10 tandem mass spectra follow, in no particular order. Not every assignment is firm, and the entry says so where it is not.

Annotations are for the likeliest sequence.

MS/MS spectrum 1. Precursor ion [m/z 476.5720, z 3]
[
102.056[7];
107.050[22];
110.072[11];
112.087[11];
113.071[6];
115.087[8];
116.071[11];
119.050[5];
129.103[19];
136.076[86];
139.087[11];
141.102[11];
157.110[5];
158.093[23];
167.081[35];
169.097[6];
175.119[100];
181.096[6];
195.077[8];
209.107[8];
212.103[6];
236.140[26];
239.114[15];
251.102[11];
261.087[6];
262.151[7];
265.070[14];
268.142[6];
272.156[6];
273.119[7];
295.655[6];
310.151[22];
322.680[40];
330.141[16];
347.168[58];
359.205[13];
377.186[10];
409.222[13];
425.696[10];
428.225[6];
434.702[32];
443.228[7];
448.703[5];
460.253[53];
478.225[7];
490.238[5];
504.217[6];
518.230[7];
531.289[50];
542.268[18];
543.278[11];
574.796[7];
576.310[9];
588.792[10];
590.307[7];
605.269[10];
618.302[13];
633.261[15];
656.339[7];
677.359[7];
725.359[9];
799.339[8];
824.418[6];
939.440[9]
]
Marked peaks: [(175.12, "y1+"), (262.15, "y2+"), (576.31, "y5+"), (677.36, "y6+"), (157.11, "y1-H2O+"), (158.09, "y1-NH3+"), (236.14, "y4-H2O++"), (268.14, "b2-NH3+"), (112.09, "imm. R-NH3")]
Shortlist:
1) QRSLS[Phospho]VTSQVSR (55%)
2) QRS[Phospho]LSVTSQVSR (30%)
3) none of these (15%)
Too few site-determining ions to place the modification firmly.

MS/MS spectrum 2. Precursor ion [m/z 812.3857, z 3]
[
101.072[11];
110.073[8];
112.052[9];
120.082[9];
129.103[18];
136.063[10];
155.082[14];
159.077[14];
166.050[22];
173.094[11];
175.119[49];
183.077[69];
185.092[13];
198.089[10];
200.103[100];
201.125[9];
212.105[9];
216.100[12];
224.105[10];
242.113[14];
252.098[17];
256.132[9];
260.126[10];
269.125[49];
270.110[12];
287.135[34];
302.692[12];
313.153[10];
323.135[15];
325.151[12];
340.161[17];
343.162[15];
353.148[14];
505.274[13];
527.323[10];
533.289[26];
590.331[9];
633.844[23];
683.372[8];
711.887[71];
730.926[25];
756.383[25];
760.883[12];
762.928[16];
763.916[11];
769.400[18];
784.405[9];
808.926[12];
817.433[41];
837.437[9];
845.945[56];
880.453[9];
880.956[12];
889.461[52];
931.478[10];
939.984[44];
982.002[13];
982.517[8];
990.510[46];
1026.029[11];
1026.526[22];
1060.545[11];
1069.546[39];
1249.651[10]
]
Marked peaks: [(175.12, "y1+"), (533.29, "y5+"), (200.10, "b2+"), (287.14, "b3+"), (756.38, "y8-H3PO4+"), (505.27, "y10-H3PO4++"), (633.84, "y13-H3PO4++"), (683.37, "y14-H3PO4++"), (711.89, "y15-H3PO4++"), (817.43, "y17-H3PO4++"), (845.95, "y18-H3PO4++"), (889.46, "y19-H3PO4++"), (939.98, "y20-H3PO4++"), (990.51, "y21-H3PO4++"), (1026.03, "y22-H3PO4++"), (1069.55, "y23-H3PO4++"), (183.08, "b2-NH3+"), (269.13, "b3-H2O+"), (270.11, "b3-NH3+"), (340.16, "b4-H2O+"), (155.08, "int GP"), (159.08, "int SA"), (173.09, "int AT"), (198.09, "int QS-H2O"), (212.11, "int PN"), (216.10, "int QS"), (224.11, "int SGP-H2O"), (242.11, "int SGP"), (260.13, "int SAT"), (343.16, "int TSGP"), (101.07, "imm. Q"), (1026.53, "y22-H3PO4++ iso1")]
Shortlist:
1) AQSATTSGPNGVSGLPRPGS[Phospho]GMGLR (99%)

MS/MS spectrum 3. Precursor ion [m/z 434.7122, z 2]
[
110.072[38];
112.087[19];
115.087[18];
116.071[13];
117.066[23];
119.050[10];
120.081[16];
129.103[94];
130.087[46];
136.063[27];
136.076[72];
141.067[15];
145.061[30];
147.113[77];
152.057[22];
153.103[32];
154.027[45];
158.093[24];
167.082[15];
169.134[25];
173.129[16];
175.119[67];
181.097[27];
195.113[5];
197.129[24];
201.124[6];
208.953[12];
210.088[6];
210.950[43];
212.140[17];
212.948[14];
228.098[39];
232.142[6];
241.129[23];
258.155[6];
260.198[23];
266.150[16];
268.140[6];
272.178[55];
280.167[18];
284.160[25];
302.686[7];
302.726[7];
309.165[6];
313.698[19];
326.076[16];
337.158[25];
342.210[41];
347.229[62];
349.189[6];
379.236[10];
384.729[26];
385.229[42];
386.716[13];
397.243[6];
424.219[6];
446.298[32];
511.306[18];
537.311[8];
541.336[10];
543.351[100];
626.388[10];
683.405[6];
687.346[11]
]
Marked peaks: [(147.11, "y1+"), (260.20, "y2+"), (347.23, "y3+"), (446.30, "y4+"), (543.35, "y5+"), (272.18, "y5++"), (145.06, "b2+"), (326.08, "b3+"), (129.10, "y1-H2O+"), (130.09, "y1-NH3+"), (626.39, "y6-H3PO4+"), (313.70, "y6-H3PO4++"), (683.41, "y7-H3PO4+"), (342.21, "y7-H3PO4++"), (228.10, "b3-H3PO4+"), (424.22, "b5-H3PO4+"), (117.07, "a2+"), (266.15, "int PVS-H2O"), (284.16, "int PVS"), (397.24, "int PVSL")]
Shortlist:
1) SGT[Phospho]PVSLK (99%)

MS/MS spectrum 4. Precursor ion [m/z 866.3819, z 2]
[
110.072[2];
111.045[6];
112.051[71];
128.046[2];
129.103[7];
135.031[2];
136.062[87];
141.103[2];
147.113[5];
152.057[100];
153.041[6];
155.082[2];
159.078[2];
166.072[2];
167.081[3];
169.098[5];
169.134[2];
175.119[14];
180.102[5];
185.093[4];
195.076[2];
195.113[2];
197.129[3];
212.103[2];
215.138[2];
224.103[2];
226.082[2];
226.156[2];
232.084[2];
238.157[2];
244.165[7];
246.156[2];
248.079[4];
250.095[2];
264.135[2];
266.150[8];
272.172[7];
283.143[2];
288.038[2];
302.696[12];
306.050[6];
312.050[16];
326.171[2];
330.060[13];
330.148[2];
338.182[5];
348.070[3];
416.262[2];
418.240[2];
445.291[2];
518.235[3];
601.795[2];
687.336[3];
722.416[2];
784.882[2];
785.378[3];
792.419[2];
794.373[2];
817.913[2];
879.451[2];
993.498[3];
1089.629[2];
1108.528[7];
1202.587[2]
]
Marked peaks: [(175.12, "y1+"), (246.16, "y2+"), (418.24, "y4+"), (792.42, "y8+"), (879.45, "y9+"), (993.50, "y10+"), (1108.53, "y11+"), (687.34, "y14-H3PO4++"), (197.13, "b2-CH4SO+"), (330.15, "b3-H3PO4+")]
Shortlist:
1) IM[Oxidation]S[Phospho]PVDNSSTSVATAR (90%)

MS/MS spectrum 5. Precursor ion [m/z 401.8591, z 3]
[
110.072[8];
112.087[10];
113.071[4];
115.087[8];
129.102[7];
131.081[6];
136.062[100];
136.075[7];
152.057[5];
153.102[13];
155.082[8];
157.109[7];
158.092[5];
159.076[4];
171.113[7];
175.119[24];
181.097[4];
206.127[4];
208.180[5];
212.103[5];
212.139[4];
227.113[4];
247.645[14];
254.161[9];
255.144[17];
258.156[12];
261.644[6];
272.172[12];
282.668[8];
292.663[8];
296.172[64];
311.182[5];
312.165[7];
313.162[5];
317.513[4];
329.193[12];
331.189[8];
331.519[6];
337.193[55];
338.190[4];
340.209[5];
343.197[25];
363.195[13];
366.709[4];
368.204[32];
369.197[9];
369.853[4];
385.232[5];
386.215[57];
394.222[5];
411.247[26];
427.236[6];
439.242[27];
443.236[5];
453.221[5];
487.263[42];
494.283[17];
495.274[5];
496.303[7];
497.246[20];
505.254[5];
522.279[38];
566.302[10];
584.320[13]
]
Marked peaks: [(175.12, "y1+"), (272.17, "y2+"), (329.19, "y3+"), (386.22, "y4+"), (487.26, "y5+"), (584.32, "y6+"), (292.66, "y6++"), (254.16, "b2+"), (311.18, "b3+"), (368.20, "b4+"), (439.24, "b5+"), (157.11, "y1-H2O+"), (158.09, "y1-NH3+"), (255.14, "y2-NH3+"), (312.17, "y3-NH3+"), (566.30, "y6-H2O+"), (522.28, "b6-H3PO4+"), (261.64, "b6-H3PO4++"), (340.21, "a4+"), (411.25, "a5+"), (369.20, "p-H3PO4+++"), (212.10, "int PGG"), (112.09, "imm. R-NH3")]
Shortlist:
1) RPGGAT[Phospho]PTGGPR (99%)

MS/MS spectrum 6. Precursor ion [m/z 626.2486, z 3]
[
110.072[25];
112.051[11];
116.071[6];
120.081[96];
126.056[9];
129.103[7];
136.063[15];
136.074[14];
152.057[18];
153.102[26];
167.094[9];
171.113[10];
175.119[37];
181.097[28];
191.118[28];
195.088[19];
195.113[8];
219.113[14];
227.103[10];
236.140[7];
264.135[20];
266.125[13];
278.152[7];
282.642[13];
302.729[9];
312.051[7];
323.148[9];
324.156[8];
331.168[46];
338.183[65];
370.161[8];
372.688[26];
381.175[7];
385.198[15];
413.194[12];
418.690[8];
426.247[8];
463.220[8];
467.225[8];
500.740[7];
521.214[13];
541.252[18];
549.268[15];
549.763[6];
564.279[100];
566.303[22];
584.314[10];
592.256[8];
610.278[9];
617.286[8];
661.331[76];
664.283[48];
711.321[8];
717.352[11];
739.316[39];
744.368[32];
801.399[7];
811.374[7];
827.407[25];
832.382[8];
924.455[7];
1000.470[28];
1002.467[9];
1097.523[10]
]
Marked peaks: [(175.12, "y1+"), (338.18, "y2+"), (467.23, "y3+"), (564.28, "y4+"), (282.64, "y4++"), (661.33, "y5+"), (331.17, "y5++"), (219.11, "b2+"), (413.19, "b4+"), (541.25, "b5+"), (744.37, "y6-H3PO4+"), (372.69, "y6-H3PO4++"), (610.28, "b6-H3PO4+"), (739.32, "b7-H3PO4+"), (370.16, "b7-H3PO4++"), (418.69, "b8-H3PO4++"), (191.12, "a2+"), (385.20, "a4+"), (167.09, "int GH-CO"), (195.09, "int GH"), (195.11, "int PP"), (227.10, "int EP"), (266.13, "int HQ"), (323.15, "int GHQ"), (324.16, "int PPE"), (110.07, "imm. H"), (120.08, "imm. F"), (136.07, "imm. Y")]
Shortlist:
1) FAGHQS[Phospho]EPTT[Phospho]PPEYR (98%)

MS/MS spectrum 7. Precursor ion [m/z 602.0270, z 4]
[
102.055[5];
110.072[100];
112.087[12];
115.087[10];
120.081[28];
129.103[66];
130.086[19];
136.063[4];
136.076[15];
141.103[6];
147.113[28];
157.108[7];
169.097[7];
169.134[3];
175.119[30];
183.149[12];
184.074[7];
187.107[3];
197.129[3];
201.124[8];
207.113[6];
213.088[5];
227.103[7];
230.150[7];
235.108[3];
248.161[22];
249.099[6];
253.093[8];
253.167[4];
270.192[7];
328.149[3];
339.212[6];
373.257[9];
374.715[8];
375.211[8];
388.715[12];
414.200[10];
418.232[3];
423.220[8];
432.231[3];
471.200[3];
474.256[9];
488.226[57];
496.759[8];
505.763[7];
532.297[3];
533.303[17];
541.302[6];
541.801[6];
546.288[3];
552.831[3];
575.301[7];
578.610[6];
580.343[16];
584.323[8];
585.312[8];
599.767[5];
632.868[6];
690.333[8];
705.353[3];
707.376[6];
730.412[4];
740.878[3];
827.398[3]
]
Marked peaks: [(147.11, "y1+"), (248.16, "y2+"), (474.26, "y4+"), (575.30, "y5+"), (690.33, "y6+"), (827.40, "y7+"), (414.20, "y7++"), (599.77, "y12++"), (270.19, "b2+"), (129.10, "y1-H2O+"), (130.09, "y1-NH3+"), (230.15, "y2-H2O+"), (253.17, "b2-NH3+"), (339.21, "b3-H3PO4+"), (388.72, "b7-H3PO4++"), (432.23, "b8-H3PO4++"), (505.76, "b9-H3PO4++"), (705.35, "b14-H3PO4++"), (740.88, "b15-H3PO4++"), (207.11, "int SF-CO"), (227.10, "int PE"), (235.11, "int SF"), (253.09, "int DH"), (328.15, "int TPE"), (102.06, "imm. E"), (110.07, "imm. H"), (112.09, "imm. R-NH3"), (120.08, "imm. F")]
Shortlist:
1) RLS[Phospho]GKDHSFVGGDAAHDTPETK (90%)
2) RLSGKDHS[Phospho]FVGGDAAHDTPETK (10%)
Too few site-determining ions to place the modification firmly.

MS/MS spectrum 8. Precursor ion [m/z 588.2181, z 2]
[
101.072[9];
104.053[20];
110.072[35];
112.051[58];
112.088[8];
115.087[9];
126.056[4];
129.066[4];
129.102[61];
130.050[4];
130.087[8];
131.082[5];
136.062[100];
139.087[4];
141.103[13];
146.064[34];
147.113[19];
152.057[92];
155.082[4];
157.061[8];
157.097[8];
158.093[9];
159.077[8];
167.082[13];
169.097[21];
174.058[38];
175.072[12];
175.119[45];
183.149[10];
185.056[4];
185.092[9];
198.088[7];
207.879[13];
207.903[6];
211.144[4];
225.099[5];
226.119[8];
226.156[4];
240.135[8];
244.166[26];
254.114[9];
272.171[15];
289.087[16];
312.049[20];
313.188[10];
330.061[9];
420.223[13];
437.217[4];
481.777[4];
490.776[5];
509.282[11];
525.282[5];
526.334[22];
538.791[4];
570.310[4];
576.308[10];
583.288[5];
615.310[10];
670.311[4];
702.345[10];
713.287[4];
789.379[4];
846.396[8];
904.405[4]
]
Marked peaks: [(147.11, "y1+"), (244.17, "y2+"), (713.29, "y6+"), (174.06, "b1+"), (289.09, "b2+"), (129.10, "y1-H2O+"), (130.09, "y1-NH3+"), (226.16, "y2-H2O+"), (313.19, "y3-H3PO4+"), (615.31, "y6-H3PO4+"), (702.35, "y7-H3PO4+"), (789.38, "y8-H3PO4+"), (904.41, "y9-H3PO4+"), (146.06, "a1+"), (101.07, "imm. Q"), (104.05, "imm. M")]
Shortlist:
1) [Acetyl]-MDSSSSQS[Phospho]PK (90%)
2) [Acetyl]-MDSSS[Phospho]SQSPK (5%)
Too few site-determining ions to place the modification firmly.

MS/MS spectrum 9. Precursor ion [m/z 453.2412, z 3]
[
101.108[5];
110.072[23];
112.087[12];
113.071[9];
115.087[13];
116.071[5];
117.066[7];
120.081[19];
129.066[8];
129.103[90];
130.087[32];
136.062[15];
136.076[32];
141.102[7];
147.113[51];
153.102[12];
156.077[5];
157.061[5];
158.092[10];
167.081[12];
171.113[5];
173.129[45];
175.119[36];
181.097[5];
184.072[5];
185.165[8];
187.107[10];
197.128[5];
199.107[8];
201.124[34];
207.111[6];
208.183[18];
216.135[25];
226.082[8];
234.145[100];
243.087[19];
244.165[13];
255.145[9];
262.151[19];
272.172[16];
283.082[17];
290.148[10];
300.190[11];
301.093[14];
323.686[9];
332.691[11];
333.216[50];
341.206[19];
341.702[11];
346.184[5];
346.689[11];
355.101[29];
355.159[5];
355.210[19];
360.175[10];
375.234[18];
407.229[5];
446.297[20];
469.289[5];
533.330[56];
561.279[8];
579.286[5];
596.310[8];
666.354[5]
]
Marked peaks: [(147.11, "y1+"), (234.15, "y2+"), (333.22, "y3+"), (446.30, "y4+"), (533.33, "y5+"), (129.10, "b2++"), (130.09, "y1-NH3+"), (216.14, "y2-H2O+"), (101.11, "a1+"), (300.19, "int SLV")]
Shortlist:
1) KKNSSS[Phospho]LSLVSK (35%)
2) KKNSS[Phospho]SLSLVSK (30%)
3) KKNS[Phospho]SSLSLVSK (30%)
Too few site-determining ions to place the modification firmly.

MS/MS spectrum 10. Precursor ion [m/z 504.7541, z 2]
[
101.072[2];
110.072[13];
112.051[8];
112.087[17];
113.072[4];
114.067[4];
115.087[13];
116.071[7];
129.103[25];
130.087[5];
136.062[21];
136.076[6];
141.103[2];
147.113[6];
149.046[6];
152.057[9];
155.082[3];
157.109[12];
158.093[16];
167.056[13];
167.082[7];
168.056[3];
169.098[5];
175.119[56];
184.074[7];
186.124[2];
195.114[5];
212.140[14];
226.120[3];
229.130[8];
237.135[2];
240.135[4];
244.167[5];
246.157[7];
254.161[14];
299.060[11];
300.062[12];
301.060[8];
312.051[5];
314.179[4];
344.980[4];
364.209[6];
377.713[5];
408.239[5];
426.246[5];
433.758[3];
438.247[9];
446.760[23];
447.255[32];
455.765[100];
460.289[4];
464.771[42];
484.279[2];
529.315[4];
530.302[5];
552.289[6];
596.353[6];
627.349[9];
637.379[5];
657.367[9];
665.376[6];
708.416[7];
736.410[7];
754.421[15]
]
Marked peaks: [(175.12, "y1+"), (246.16, "y2+"), (460.29, "y4+"), (254.16, "b2+"), (157.11, "y1-H2O+"), (158.09, "y1-NH3+"), (229.13, "y2-NH3+"), (529.32, "y5-H3PO4+"), (657.37, "y6-H3PO4+"), (754.42, "y7-H3PO4+"), (377.71, "y7-H3PO4++"), (237.14, "b2-NH3+"), (364.21, "b3-H2O+"), (226.12, "b4-H3PO4++"), (552.29, "b5-H3PO4+"), (665.38, "b6-H3PO4+"), (736.41, "b7-H3PO4+"), (455.77, "p-H3PO4++"), (101.07, "imm. Q"), (112.09, "imm. R-NH3")]
Shortlist:
1) RPQS[Phospho]TIAR (95%)

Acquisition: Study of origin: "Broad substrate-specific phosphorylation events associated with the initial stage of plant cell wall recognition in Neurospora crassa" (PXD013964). Sample species: Neurospora crassa. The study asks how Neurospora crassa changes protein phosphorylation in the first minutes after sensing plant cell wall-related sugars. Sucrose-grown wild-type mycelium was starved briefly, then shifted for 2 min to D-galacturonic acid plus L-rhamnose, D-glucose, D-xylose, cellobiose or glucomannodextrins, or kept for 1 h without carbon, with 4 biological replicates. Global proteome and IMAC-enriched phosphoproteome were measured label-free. The peptides come from proteins digested with trypsin. Source instrument: Q Exactive.